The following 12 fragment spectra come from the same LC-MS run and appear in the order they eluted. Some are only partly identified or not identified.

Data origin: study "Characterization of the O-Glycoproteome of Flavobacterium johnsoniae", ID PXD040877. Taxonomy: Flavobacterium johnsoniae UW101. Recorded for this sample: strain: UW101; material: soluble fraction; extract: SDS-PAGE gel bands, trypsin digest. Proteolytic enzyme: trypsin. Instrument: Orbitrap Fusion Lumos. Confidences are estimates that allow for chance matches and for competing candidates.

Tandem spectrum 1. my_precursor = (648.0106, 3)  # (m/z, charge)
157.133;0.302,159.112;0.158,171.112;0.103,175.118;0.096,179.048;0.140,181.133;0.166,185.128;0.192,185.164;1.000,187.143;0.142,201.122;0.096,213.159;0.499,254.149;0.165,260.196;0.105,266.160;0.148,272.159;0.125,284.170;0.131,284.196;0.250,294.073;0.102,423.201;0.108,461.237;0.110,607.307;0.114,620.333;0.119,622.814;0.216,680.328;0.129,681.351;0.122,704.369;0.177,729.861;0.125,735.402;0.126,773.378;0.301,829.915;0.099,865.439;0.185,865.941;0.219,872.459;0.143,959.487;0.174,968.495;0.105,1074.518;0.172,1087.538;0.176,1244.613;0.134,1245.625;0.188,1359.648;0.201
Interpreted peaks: 185.164 = a2 | 213.159 = b2 | 157.133 = int. IA-CO | 773.378 = y13++ | 284.196 = b3 | 865.941 = y15++ isotope | 622.814 = y10++ | 1359.648 = y11 | 185.128 = int. IA | 1245.625 = y10 isotope | 865.439 = y15++ | 959.487 = y7 | 1074.518 = y8 | 254.149 = int. ALS-H2O | 266.160 = int. HK | 872.459 = y6 | 1244.613 = y10 | 680.328 = y11++ | 735.402 = y5 | 272.159 = int. ALS | 729.861 = y12++ | 607.307 = y4 | 461.237 = y3-NH3 | 260.196 = y2 | 171.112 = int. GL | 829.915 = y14++ | 201.122 = int. LS
Rank 1: VIALSVDGLDSHKEW(diox)IK, 90%
PTMs: dioxidation on W15
Elemental formula: C87H140N22O28
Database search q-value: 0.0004
Residues whose order the peaks leave open: V1-I2, G8-L9, E14-W15, I16-K17

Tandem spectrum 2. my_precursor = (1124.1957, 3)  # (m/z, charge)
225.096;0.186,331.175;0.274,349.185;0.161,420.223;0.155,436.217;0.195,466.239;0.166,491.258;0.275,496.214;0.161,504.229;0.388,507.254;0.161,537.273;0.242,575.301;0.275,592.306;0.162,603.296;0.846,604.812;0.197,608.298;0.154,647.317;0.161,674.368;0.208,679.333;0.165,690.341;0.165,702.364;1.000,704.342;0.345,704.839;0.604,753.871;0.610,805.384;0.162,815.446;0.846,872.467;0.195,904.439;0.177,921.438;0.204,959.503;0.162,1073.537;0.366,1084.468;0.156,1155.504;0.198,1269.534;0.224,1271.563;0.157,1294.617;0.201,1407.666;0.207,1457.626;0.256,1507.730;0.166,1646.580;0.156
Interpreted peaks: 702.364 = b7 | 603.296 = b6 | 815.446 = b8 | 753.871 = b16++ | 504.229 = b5 | 1073.537 = b12 | 704.342 = b15++ | 575.301 = a6 | 1457.626 = y14 | 537.273 = b12++ | 1269.534 = y12 | 674.368 = a7 | 1407.666 = b15 | 1155.504 = y11 | 436.217 = y3 | 872.467 = b9 | 225.096 = b2 | 679.333 = y6 | 959.503 = b10 | 507.254 = y4 | 647.317 = b14++ | 1084.468 = y10 | 608.298 = y5
Rank 1: HSAHAVVIGSGGYGNVFFLSTNAM(ox)GSNATAAW(diox)K, 85%
PTMs: oxidation on M24 and dioxidation on W32
Elemental formula: C148H220N42O47S
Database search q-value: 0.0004
Residues whose order the peaks leave open: H1-S2, A3-A5, Y13-G14, F17-L19, S20-T21, M24-N27, A31-K33

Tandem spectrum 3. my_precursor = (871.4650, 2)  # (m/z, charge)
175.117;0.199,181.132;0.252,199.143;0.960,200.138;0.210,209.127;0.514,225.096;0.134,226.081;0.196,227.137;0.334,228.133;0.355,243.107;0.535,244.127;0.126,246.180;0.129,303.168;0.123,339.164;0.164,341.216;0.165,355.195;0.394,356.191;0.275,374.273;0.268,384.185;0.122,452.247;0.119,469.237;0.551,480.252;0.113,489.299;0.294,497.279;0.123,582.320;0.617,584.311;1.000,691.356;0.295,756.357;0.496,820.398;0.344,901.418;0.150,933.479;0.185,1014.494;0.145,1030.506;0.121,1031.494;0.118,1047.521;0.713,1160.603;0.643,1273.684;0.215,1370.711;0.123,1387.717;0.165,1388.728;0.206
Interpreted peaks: 199.143 = a2 | 1047.521 = y9 | 1160.603 = y10 | 582.320 = b5 | 469.237 = b4 | 243.107 = int. QN | 209.127 = b2-H2O | 355.195 = b3 | 228.133 = int. NL | 820.398 = y7 | 227.137 = b2 | 691.356 = y6 | 489.299 = y4 | 356.191 = int. IQN | 374.273 = y3 | 1273.684 = y11 | 200.138 = int. NL-CO | 933.479 = y8 | 341.216 = int. NLI | 246.180 = y2 | 244.127 = int. DK | 1370.711 = y12-NH3 | 1030.506 = y9-NH3
Rank 1: (ac)-AIQNLINIESDDKVK, 90%
PTMs: acetylation on the N-terminus
Elemental formula: C75H128N20O27
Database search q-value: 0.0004
Residues whose order the peaks leave open: A1-I2, S10-D11, V14-K15

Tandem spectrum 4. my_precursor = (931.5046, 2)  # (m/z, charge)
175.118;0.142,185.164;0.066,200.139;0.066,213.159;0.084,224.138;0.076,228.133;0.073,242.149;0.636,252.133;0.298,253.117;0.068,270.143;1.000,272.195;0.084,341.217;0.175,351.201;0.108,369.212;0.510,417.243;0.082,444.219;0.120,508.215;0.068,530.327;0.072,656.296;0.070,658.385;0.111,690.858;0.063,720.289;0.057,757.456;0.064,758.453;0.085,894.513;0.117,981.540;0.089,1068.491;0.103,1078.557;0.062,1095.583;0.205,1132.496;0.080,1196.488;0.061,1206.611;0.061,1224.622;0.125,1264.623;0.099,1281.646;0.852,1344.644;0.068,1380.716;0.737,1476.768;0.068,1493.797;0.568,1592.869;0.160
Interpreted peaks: 270.143 = b2 | 1281.646 = y11 | 1380.716 = y12 | 242.149 = a2 | 1493.797 = y13 | 369.212 = b3 | 252.133 = b2-H2O | 1095.583 = y9 | 341.217 = a3 | 1592.869 = y14 | 175.118 = y1 | 1224.622 = y10 | 894.513 = y7 | 658.385 = y5 | 351.201 = b3-H2O | 1264.623 = y11-NH3 | 981.540 = y8 | 213.159 = int. LV | 417.243 = y3 | 228.133 = int. VQ | 530.327 = y4 | 1476.768 = y13-NH3 | 253.117 = b2-NH3 | 185.164 = int. LV-CO | 200.139 = int. VQ-CO | 757.456 = y6 | 690.858 = y12++ | 1078.557 = y9-NH3 | 1206.611 = y10-H2O
Rank 1: (ac)-NLVIVGENSHVQIIER, 70%

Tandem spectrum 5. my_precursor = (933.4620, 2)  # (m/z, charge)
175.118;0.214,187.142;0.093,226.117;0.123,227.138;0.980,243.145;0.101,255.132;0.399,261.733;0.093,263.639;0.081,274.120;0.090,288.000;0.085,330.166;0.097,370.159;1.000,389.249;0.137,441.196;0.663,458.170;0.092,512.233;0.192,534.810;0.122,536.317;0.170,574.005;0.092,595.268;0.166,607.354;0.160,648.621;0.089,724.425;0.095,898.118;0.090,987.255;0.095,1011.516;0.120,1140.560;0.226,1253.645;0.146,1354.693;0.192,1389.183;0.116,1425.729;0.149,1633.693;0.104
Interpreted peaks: 370.159 = b3 | 227.138 = a2 | 441.196 = b4 | 255.132 = b2 | 1140.560 = y9 | 1354.693 = y11 | 512.233 = b5 | 536.317 = y4 | 595.268 = b6-H2O | 607.354 = y5 | 1425.729 = y12 | 1253.645 = y10 | 389.249 = y3 | 1011.516 = y8 | 243.145 = int. NK
Rank 1: (+26)-DLDAATLEEFQAFNKK, 90%
PTMs: an acetaldehyde adduct on the N-terminus
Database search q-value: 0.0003
Residues whose order the peaks leave open: D1-L2, E9-Q11, N14-K16

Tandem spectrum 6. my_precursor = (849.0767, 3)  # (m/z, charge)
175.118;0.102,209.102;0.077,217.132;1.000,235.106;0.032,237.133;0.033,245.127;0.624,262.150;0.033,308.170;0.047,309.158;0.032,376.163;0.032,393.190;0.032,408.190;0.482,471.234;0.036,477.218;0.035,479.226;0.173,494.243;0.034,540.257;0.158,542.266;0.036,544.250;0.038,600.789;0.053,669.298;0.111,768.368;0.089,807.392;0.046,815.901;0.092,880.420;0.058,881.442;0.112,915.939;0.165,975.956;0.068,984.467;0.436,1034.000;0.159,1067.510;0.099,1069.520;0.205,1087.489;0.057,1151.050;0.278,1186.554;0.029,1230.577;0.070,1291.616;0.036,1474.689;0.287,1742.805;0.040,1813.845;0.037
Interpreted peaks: 217.132 = a2 | 245.127 = b2 | 408.190 = b3 | 984.467 = y16++ | 1474.689 = y12 | 1151.050 = y19++ | 1069.520 = y18++ | 479.226 = b4 | 915.939 = y15++ | 1034.000 = y17++ | 540.257 = y4 | 881.442 = y7 | 669.298 = y5 | 175.118 = y1 | 1067.510 = y9 | 815.901 = y13++ | 768.368 = y6 | 209.102 = int. HA | 1230.577 = y10 | 975.956 = y16-NH3++ | 880.420 = y14++ | 308.170 = int. AVH | 807.392 = y13-NH3++ | 1742.805 = y14-NH3 | 1813.845 = y15-NH3 | 471.234 = int. YAVH | 494.243 = int. HAER | 237.133 = int. VH | 262.150 = y2 | 235.106 = int. YA | 376.163 = y3-NH3 | 393.190 = y3
Rank 1: (+26)-AFYAVHAERPFYGELVEFMSR, 90%
PTMs: an acetaldehyde adduct on the N-terminus
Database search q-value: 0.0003
Residues whose order the peaks leave open: A1-F2, P10-F11, G13-E14

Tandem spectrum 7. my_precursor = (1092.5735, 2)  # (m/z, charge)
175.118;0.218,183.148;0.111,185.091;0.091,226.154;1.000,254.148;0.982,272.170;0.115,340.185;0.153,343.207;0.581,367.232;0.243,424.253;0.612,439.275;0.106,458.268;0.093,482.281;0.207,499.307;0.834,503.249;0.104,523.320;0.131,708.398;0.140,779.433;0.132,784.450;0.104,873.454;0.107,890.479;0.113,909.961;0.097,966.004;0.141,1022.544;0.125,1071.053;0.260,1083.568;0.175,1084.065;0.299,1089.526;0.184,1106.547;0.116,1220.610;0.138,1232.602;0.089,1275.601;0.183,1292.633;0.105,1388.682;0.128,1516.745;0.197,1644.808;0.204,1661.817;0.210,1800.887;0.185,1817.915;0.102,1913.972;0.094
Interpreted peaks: 226.154 = a2 | 254.148 = b2 | 499.307 = y4 | 424.253 = b4 | 343.207 = y3 | 1084.065 = precursor-NH3++ | 367.232 = b3 | 175.118 = y1 | 1661.817 = y14 | 482.281 = y4-NH3 | 1644.808 = y14-NH3 | 1516.745 = y13-NH3 | 1800.887 = y16-NH3 | 1089.526 = y9-NH3 | 1275.601 = y10-NH3 | 1083.568 = precursor-H2O++ | 966.004 = y17++ | 708.398 = b7 | 779.433 = b8 | 523.320 = b5 | 1388.682 = y11-NH3 | 1022.544 = y18++ | 1106.547 = y9 | 890.479 = y7 | 873.454 = y7-NH3 | 1292.633 = y10 | 1817.915 = y16 | 1913.972 = y17-NH3
Rank 1: (+26)-NIIGVQGALWSEYLDRPAR, 90%
PTMs: an acetaldehyde adduct on the N-terminus
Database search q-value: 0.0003
Residues whose order the peaks leave open: Q6-G7, S11-E12, Y13-D15, P17-A18

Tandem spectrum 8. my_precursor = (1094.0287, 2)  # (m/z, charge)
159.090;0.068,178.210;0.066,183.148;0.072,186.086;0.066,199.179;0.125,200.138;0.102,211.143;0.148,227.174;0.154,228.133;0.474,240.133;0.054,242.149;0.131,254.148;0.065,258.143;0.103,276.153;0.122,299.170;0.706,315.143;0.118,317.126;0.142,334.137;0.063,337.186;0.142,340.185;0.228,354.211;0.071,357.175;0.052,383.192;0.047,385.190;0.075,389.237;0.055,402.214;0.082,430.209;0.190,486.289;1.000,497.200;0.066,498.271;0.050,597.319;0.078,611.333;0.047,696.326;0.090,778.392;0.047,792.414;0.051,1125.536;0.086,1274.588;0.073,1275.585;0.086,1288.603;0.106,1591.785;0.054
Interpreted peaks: 486.289 = y4 | 299.170 = b3 | 228.133 = b2 | 340.185 = int. EPL | 430.209 = b4 | 211.143 = int. PL | 317.126 = int. NAM | 276.153 = y2 | 1288.603 = y10 | 258.143 = y2-H2O | 200.138 = a2 | 1125.536 = y9 | 402.214 = a4 | 597.319 = y5-H2O | 183.148 = int. PL-CO | 186.086 = int. NA | 389.237 = y3 | 357.175 = int. IEN | 778.392 = y6
Rank 1: INAMIENIYGE(me)FYEPLEK, 60% or INAMIENIYGEFYE(me)PLEK, 25%
The site of the modification is ambiguous.

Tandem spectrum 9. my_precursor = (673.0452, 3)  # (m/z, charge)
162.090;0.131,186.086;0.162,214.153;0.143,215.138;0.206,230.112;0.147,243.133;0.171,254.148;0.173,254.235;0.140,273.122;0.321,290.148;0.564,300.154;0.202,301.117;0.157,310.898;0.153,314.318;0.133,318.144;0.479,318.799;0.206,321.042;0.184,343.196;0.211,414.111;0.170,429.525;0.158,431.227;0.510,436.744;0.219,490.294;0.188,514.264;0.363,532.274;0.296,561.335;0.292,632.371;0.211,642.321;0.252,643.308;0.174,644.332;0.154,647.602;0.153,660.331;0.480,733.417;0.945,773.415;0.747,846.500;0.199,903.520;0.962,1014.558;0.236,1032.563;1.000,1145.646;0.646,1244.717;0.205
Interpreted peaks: 1032.563 = y11 | 903.520 = y10 | 733.417 = y8 | 773.415 = b6 | 1145.646 = y12 | 290.148 = a2 | 431.227 = b3 | 660.331 = b5 | 318.144 = b2 | 514.264 = b4-H2O | 532.274 = b4 | 561.335 = y6 | 642.321 = b5-H2O | 1014.558 = y11-H2O | 632.371 = y7 | 343.196 = int. LTQ | 215.138 = int. LT | 1244.717 = y13 | 300.154 = int. IEG | 846.500 = y9 | 490.294 = y5 | 643.308 = b5-NH3 | 243.133 = int. IE | 186.086 = int. AGG | 301.117 = b2-NH3 | 230.112 = int. TQ
Rank 1: (+26)-QYLTQIVIEGITAAGGTKK, 90%
PTMs: an acetaldehyde adduct on the N-terminus
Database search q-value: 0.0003
Residues whose order the peaks leave open: Q1-Y2, G15-K19

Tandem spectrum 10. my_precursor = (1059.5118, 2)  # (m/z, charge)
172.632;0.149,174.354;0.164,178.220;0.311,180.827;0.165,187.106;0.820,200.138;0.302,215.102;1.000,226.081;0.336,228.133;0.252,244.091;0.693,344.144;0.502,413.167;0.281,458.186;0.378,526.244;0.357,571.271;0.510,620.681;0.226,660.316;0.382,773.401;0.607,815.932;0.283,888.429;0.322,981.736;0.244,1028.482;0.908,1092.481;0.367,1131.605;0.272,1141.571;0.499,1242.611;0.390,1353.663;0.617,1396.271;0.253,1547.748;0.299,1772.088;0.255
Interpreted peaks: 215.102 = b2 | 1028.482 = y10-CH4SO | 187.106 = a2 | 244.091 = int. EN | 773.401 = y7 | 571.271 = b5 | 344.144 = b3 | 1141.571 = y11-CH4SO | 1242.611 = y12-CH4SO | 660.316 = y6 | 458.186 = b4 | 1092.481 = y10 | 226.081 = int. EN-H2O | 888.429 = y8 | 200.138 = int. NI-CO | 1547.748 = y14 | 413.167 = int. D(-h2o)DSI | 228.133 = int. NI
Rank 1: DVENILQTLGM(ox)DLTD(-h2o)DSIK, 15% or DVENILQTLGM(ox)DLTDD(-h2o)SIK, 15% or DVENILQTLGM(ox)DLT(-h2o)DDSIK, 5% or DVENILQTLGM(ox)DLTDDS(-h2o)IK, 5%
The site of the modification is ambiguous.

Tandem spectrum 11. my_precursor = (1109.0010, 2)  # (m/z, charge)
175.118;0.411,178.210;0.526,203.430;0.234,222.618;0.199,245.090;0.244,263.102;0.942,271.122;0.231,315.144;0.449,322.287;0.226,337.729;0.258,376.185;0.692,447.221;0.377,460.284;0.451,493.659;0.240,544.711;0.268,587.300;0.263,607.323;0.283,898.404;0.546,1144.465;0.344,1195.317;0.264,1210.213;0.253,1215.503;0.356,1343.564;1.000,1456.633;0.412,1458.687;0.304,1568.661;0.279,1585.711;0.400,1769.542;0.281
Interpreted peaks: 1343.564 = y12 | 263.102 = b2 | 376.185 = b3 | 898.404 = y7 | 460.284 = y4 | 315.144 = int. AWG | 1456.633 = y13 | 175.118 = y1 | 447.221 = b4 | 1215.503 = y10 | 1144.465 = y9 | 245.090 = b2-H2O
Rank 1: (ac)-YGIAWGAIGAAMDC(cam)YDTALR, 85%
PTMs: acetylation on the N-terminus and carbamidomethylation on C14
Elemental formula: C98H145N25O30S2
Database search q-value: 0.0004
Residues whose order the peaks leave open: Y1-G2, W5-A7, G9-A10, M12-D13, C14-D16, T17-L19

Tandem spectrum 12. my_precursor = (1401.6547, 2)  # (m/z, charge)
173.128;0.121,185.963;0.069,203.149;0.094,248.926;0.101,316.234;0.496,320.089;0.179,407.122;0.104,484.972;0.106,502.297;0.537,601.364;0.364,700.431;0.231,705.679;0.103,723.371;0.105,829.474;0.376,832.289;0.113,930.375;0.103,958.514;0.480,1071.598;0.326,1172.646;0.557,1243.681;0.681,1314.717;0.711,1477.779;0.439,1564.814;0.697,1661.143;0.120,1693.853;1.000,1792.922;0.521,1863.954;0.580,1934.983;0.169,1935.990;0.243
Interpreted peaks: 1693.853 = y15 | 1314.717 = y12 | 1564.814 = y14 | 1243.681 = y11 | 1863.954 = y17 | 1172.646 = y10 | 502.297 = y4 | 1792.922 = y16 | 316.234 = y2 | 958.514 = y8 | 1477.779 = y13 | 829.474 = y7 | 601.364 = y5 | 1071.598 = y9 | 1935.990 = y18 isotope | 700.431 = y6 | 320.089 = int. GDM(ox) | 1934.983 = y18 | 173.128 = a2 | 407.122 = int. GDM(ox)S | 203.149 = y1
Rank 1: TVGDM(ox)SC(cam)TAAVESYAATIEEVVGEIR(me2), 90%
PTMs: oxidation on M5, carbamidomethylation on C7 and dimethylation on R26
Elemental formula: C117H192N30O45S2
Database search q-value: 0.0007
Residues whose order the peaks leave open: T1-T8, G23-E24